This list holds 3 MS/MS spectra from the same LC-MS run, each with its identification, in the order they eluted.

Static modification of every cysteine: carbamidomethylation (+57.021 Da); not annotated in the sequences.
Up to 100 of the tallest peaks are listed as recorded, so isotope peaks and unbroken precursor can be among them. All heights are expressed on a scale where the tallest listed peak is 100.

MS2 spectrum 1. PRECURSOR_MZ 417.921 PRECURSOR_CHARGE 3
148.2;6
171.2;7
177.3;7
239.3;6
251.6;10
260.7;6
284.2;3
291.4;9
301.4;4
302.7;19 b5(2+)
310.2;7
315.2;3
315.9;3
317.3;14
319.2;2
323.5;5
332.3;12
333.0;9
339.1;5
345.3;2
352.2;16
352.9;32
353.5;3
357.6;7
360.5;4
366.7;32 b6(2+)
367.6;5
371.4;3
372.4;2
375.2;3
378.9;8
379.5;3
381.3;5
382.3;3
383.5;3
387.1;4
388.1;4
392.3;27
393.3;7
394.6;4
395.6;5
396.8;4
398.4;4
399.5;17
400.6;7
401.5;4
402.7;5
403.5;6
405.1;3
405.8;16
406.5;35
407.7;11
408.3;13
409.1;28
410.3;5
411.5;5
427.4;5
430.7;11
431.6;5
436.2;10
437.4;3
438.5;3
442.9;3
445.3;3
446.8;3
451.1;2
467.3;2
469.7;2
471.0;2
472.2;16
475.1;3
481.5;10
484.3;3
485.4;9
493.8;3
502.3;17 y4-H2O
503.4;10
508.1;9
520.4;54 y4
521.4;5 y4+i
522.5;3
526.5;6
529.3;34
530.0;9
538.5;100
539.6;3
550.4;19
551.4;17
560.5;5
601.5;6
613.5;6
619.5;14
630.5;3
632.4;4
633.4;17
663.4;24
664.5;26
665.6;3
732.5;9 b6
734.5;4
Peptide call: KQSFLQLFLK (very likely, 85%); alternatively other (long shot, 15%)

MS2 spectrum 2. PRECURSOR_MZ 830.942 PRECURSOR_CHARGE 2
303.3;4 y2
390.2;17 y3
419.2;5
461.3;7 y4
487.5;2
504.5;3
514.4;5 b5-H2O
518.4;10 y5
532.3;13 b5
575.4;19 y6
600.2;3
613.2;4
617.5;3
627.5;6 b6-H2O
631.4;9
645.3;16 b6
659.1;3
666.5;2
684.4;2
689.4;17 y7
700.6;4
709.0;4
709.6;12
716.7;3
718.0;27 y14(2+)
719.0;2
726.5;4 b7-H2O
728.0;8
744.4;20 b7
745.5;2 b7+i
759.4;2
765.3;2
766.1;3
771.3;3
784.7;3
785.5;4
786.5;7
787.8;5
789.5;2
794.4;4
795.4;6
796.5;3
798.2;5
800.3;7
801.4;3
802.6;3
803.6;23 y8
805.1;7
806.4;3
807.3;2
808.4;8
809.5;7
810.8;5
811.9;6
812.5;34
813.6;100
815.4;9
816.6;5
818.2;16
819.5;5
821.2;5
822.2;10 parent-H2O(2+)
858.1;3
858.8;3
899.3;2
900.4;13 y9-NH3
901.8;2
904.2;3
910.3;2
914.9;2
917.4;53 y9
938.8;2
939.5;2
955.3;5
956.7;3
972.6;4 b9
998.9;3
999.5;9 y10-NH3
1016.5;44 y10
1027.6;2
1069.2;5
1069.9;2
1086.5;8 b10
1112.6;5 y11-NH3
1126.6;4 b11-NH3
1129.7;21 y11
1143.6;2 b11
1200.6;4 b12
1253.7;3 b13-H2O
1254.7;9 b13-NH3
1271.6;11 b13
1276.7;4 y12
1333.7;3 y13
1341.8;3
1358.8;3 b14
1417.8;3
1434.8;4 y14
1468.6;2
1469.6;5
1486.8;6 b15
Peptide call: IITGFIVNNNGGASQR (near certain, 99%)

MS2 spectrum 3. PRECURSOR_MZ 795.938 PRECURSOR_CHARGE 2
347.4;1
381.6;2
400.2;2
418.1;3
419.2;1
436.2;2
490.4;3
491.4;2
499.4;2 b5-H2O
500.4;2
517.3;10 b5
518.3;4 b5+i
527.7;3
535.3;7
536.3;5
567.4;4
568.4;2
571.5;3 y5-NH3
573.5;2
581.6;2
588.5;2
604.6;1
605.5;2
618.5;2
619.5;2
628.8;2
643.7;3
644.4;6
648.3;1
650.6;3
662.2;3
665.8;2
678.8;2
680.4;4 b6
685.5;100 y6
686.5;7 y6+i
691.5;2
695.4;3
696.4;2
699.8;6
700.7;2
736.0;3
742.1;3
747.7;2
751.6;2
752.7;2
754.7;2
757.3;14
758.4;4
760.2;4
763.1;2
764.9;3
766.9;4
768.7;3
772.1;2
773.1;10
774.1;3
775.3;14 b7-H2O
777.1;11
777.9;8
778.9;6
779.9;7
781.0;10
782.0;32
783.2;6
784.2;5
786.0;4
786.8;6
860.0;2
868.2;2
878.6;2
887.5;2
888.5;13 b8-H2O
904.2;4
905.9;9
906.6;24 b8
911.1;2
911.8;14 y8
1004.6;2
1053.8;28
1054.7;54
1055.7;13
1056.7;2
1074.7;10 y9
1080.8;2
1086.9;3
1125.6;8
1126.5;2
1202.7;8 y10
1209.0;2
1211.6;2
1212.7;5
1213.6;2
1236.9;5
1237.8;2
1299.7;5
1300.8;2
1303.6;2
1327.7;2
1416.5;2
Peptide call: AMSVQYLLPNSVIR (near certain, 99%)

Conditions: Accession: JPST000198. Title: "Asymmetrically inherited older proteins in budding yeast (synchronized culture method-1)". Source organism: Saccharomyces cerevisiae. The study looks for older proteins that are asymmetrically kept by budding yeast mother cells during division. Cells were synchronized in G1 with alpha-factor mating pheromone, then grown through one cycle while newly made proteins were labelled with a stable isotope amino acid. Mother and daughter cells were then separated and analysed in three datasets, each split into fractions. Conditions of this sample: material: mother cells; treatment: alpha-factor synchronization; time: one cell cycle after G1 release; fraction: fraction 23. Digestion of the proteins employed trypsin. Instrument used: LTQ Orbitrap. Low-resolution MS/MS; allow 0.5 m/z on fragment masses.